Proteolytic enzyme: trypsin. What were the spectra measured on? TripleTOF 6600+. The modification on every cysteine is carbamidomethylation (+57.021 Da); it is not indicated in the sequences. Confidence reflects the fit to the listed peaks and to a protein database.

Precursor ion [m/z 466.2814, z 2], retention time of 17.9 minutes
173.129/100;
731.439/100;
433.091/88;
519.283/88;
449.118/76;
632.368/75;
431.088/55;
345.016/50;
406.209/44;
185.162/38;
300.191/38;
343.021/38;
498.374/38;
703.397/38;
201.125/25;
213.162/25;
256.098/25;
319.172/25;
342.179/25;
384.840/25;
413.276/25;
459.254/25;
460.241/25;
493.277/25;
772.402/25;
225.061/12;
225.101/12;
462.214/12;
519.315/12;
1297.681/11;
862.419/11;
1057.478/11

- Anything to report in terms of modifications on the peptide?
  Modifications to report: none.

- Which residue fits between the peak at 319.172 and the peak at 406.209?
  The residue mass of serine (S) is 87.032, which matches the gap of 87.037.

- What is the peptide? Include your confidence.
  SLVILSSGR
Match confidence: almost certain

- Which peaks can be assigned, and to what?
  173.129 = a2; 201.125 = b2; 300.191 = b3; 319.172 = y3; 406.209 = y4; 413.276 = b4; 519.283 = y5; 632.368 = y6; 731.439 = y7

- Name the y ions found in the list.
  y3, y4, y5, y6 and y7.

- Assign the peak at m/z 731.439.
  Ion: y7. m/z: 731.439. Corresponds to the last 7 residues (VILSSGR), charge 1+.

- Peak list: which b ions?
  b2, b3 and b4.